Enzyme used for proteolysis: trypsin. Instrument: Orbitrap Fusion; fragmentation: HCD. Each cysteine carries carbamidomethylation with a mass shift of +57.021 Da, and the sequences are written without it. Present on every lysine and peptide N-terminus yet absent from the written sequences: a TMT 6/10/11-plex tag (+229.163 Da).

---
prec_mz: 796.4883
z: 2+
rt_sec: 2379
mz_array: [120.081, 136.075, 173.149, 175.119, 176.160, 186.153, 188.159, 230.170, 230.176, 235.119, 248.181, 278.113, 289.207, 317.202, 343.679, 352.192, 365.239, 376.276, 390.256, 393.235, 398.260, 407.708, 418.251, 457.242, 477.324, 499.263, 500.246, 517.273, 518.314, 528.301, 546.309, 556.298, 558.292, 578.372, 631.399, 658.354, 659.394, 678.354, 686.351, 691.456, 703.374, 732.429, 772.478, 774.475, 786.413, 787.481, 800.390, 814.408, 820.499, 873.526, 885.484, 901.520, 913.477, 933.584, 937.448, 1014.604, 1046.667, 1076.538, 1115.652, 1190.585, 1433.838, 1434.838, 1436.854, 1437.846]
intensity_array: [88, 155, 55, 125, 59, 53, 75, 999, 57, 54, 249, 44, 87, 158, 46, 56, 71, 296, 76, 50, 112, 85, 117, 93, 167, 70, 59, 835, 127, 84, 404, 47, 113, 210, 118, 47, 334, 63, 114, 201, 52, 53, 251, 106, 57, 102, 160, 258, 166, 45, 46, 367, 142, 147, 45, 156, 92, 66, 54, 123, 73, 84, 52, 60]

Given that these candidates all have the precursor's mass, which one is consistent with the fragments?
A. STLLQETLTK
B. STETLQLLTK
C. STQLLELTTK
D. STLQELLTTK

Candidate C, STQLLELTTK. How many b and y ions match? 9 for A, 5 for B, 15 for C and 11 for D.

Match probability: 0.99
Matched peaks:
* 376.276 = y1
* 477.324 = y2
* 578.372 = y3
* 691.456 = y4
* 820.499 = y5
* 933.584 = y6
* 1046.667 = y7
* 317.202 = b1
* 418.251 = b2
* 546.309 = b3
* 659.394 = b4
* 772.478 = b5
* 901.520 = b6
* 1014.604 = b7
* 1115.652 = b8
* 528.301 = b3-H2O
* 289.207 = a1
* 390.256 = a2
* 518.314 = a3
* 631.399 = a4
* 873.526 = a6
* 787.481 = precursor-H2O^2
* 230.170 = intact tag